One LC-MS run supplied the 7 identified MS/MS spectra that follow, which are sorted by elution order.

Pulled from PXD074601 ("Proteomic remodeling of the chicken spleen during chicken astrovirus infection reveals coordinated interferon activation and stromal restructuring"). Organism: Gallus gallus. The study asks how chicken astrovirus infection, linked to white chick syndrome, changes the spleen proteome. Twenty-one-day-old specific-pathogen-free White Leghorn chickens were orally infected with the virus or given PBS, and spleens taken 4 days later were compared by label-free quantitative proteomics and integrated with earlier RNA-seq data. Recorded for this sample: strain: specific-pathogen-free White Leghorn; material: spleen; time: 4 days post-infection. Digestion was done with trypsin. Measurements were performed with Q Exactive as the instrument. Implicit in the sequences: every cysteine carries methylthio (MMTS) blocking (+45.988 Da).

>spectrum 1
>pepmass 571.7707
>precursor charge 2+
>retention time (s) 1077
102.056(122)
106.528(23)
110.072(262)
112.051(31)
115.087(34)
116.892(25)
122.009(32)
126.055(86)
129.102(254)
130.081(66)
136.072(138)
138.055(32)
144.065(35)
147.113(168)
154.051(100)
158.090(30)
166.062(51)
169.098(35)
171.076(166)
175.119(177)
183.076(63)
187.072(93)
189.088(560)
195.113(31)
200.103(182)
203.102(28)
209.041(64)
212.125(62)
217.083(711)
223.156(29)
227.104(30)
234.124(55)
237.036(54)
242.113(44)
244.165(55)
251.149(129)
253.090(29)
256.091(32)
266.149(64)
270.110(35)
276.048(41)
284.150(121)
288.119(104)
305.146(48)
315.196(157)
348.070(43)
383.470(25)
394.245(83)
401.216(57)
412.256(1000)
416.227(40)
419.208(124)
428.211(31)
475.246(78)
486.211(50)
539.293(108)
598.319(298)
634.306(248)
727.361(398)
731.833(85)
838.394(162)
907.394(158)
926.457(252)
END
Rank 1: SEAQEGEPPAK
Chance of being right: 0.99
Ion assignments: 102.056 imm E, 129.102 y1-18, 147.113 y1, 169.098 internal-PA, 187.072 internal-EG, 189.088 a2, 195.113 internal-PP, 200.103 internal-AQ, 217.083 b2, 227.104 internal-EP, 266.149 internal-PPA, 270.110 b3-18, 288.119 b3, 394.245 y4-18, 412.256 y4, 419.208 y8-18^2+, 428.211 y8^2+, 598.319 y6, 727.361 y7, 838.394 y8-17, 926.457 y9

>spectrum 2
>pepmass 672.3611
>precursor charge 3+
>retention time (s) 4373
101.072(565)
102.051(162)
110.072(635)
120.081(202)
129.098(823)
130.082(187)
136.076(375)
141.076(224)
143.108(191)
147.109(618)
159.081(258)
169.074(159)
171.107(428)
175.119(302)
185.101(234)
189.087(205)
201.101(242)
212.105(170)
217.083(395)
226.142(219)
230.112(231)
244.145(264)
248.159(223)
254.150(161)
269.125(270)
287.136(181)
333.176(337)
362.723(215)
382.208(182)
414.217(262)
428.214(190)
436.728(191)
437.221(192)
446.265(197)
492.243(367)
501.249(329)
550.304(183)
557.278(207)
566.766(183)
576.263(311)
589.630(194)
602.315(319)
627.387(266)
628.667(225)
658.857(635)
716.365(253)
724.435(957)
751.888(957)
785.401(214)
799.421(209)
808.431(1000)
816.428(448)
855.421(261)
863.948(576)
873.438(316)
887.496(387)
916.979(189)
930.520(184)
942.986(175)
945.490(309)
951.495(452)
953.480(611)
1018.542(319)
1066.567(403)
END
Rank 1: LGTQLADLHLHNQQLGEK
Chance of being right: 0.99
Ion assignments: 101.072 imm Q, 110.072 imm H, 254.150 b3-18, 269.125 internal-GTQ-18, 287.136 internal-GTQ, 333.176 y3, 382.208 b4-18, 428.214 internal-QLAD, 446.265 y4, 602.315 y10^2+, 658.857 y11^2+, 716.365 y12^2+, 751.888 y13^2+, 799.421 y14-18^2+, 808.431 y14^2+, 816.428 y7, 863.948 y15-17^2+, 942.986 y17-17^2+, 951.495 y17^2+, 953.480 y8, 1066.567 y9

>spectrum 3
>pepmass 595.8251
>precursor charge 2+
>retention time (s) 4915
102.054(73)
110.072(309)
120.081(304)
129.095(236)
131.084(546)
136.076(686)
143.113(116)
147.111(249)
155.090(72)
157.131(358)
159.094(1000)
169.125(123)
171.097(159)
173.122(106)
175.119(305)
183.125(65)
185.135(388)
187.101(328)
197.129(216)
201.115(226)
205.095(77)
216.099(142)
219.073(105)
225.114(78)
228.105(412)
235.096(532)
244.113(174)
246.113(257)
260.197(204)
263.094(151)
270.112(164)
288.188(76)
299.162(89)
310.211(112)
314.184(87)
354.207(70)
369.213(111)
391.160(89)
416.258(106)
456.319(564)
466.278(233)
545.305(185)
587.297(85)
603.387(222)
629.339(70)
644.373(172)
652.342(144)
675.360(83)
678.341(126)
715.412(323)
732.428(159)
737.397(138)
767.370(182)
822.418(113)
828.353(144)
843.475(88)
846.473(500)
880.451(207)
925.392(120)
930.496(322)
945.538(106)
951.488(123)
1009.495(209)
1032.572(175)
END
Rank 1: SASVNEFPVLK
Chance of being right: 0.99
Ion assignments: 102.054 imm E, 120.081 imm F, 131.084 a2, 147.111 y1, 260.197 y2, 310.211 internal-PVL, 391.160 internal-NEF, 456.319 y4, 603.387 y5, 732.428 y6, 846.473 y7, 945.538 y8, 1032.572 y9

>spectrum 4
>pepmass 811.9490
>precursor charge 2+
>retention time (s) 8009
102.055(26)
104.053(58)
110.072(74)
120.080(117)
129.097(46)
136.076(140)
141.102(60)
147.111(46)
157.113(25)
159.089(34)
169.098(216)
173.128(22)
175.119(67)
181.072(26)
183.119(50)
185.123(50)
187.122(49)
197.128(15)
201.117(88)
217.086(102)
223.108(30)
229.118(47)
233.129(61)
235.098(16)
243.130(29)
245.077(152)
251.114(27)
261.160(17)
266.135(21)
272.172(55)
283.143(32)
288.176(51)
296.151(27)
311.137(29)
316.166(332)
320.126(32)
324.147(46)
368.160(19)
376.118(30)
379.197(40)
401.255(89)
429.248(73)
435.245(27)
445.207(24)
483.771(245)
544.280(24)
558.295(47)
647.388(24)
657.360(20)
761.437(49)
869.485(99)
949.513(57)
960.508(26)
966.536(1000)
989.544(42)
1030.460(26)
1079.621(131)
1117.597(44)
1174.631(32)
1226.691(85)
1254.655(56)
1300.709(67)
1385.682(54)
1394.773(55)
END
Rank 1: EVPAFLPPNLEQLR
Chance of being right: 0.90
Ion assignments: 102.055 a1, 120.080 imm F, 141.102 internal-PA-28, 169.098 internal-PA, 175.119 y1, 197.128 internal-VP, 229.118 b2, 261.160 internal-FL, 316.166 internal-PAF, 379.197 b4-18, 429.248 internal-PAFL, 435.245 y7^2+, 483.771 y8^2+, 544.280 b5, 657.360 b6, 869.485 y7, 949.513 y8-17, 966.536 y8, 1079.621 y9, 1226.691 y10, 1394.773 y12

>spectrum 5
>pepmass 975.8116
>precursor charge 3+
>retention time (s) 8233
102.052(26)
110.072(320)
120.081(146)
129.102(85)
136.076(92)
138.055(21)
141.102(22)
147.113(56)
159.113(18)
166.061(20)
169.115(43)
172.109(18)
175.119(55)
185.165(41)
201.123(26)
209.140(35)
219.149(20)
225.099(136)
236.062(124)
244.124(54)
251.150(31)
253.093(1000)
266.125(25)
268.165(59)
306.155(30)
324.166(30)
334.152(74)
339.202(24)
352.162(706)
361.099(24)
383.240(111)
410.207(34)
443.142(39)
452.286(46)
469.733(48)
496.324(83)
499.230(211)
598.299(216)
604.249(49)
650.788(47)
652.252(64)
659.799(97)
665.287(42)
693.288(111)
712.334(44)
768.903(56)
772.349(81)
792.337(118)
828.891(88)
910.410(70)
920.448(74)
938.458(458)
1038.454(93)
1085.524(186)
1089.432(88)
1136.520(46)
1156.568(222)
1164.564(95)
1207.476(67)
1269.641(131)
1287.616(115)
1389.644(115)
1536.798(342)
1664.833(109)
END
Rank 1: DHVFVYFTDHGAPGLLAFPDDDLHVK
Chance of being right: 0.99
Ion assignments: 110.072 imm H, 120.081 imm F, 129.102 y1-18, 136.076 imm Y, 147.113 y1, 225.099 a2, 251.150 internal-LH, 253.093 b2, 266.125 internal-HGA, 268.165 internal-PGL, 324.166 a3, 334.152 b3-18, 339.202 internal-APGL, 352.162 b3, 383.240 y3, 410.207 internal-FVY, 443.142 internal-PDDD, 452.286 internal-PGLLA, 469.733 y8^2+, 496.324 y4, 499.230 b4, 598.299 b5, 650.788 b11-18^2+, 659.799 b11^2+, 693.288 internal-PDDDLH, 768.903 y14^2+, 772.349 b14^2+, 828.891 b15^2+, 920.448 y8-18, 938.458 y8, 1085.524 y9, 1156.568 y10, 1164.564 y21^2+, 1269.641 y11, 1287.616 y23^2+, 1536.798 y14

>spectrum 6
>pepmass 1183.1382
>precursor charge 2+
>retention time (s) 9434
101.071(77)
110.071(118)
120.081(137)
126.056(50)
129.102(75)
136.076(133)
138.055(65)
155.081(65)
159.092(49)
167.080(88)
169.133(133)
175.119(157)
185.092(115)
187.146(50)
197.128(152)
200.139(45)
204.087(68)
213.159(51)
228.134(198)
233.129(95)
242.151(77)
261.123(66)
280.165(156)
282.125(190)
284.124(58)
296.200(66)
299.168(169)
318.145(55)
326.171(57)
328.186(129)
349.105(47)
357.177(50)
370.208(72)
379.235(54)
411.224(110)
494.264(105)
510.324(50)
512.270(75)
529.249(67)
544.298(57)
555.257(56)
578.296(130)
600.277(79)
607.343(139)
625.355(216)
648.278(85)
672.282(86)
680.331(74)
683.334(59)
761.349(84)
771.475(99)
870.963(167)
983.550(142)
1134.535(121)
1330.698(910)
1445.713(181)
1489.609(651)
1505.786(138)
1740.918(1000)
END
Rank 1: VLDPSIPVVDPYSPDIQELLR
Chance of being right: 0.90
Ion assignments: 101.071 imm Q, 136.076 imm Y, 167.080 internal-PS-18, 169.133 internal-PV-28, 175.119 y1, 185.092 internal-PS, 197.128 internal-PV, 213.159 b2, 233.129 internal-PY-28, 242.151 internal-IQ, 261.123 internal-PY, 326.171 internal-LDP, 328.186 b3, 357.177 internal-DIQ, 411.224 internal-PVVD, 494.264 b5-18, 512.270 b5, 607.343 b6-18, 625.355 b6, 771.475 y6, 870.963 y15^2+, 983.550 y8, 1330.698 y11, 1445.713 y12, 1740.918 y15

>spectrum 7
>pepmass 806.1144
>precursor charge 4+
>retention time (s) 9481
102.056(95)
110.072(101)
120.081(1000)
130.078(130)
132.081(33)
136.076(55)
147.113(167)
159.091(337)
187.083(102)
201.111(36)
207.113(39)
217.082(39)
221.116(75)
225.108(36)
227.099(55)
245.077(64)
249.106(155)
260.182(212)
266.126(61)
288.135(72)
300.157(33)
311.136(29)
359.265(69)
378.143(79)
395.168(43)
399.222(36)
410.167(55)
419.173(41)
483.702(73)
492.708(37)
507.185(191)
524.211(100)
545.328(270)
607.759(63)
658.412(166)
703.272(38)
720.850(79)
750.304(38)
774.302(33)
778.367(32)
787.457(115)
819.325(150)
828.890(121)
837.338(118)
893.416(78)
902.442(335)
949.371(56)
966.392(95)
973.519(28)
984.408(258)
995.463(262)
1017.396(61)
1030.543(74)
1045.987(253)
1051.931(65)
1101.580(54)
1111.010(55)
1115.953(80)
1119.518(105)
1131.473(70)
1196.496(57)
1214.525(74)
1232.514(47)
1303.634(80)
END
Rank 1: QHEEPESFFTWFTDHSDAGADELGEVIK
Chance of being right: 0.98
Ion assignments: 102.056 imm E, 110.072 imm H, 120.081 imm F, 147.113 y1, 159.091 imm W, 217.082 internal-ES, 245.077 internal-DE, 266.126 b2, 288.135 internal-TW, 300.157 internal-ELG, 311.136 b5^2+, 359.265 y3, 378.143 b3-17, 395.168 b3, 399.222 internal-LGEV, 410.167 b7-18^2+, 419.173 b7^2+, 483.702 b8-18^2+, 492.708 b8^2+, 507.185 b4-17, 524.211 b4, 545.328 y5, 607.759 b10-18^2+, 658.412 y6, 720.850 y14^2+, 750.304 b6, 778.367 y15^2+, 787.457 y7, 819.325 b7-18, 828.890 y16^2+, 837.338 b7, 893.416 y17-18^2+, 966.392 b8-18, 973.519 y9, 984.408 b8, 995.463 y18^2+, 1030.543 y10, 1045.987 y19^2+, 1051.931 b17-18^2+, 1101.580 y11, 1111.010 y20-17^2+, 1115.953 b19-18^2+, 1119.518 y20^2+, 1131.473 b9, 1232.514 b10, 1303.634 y13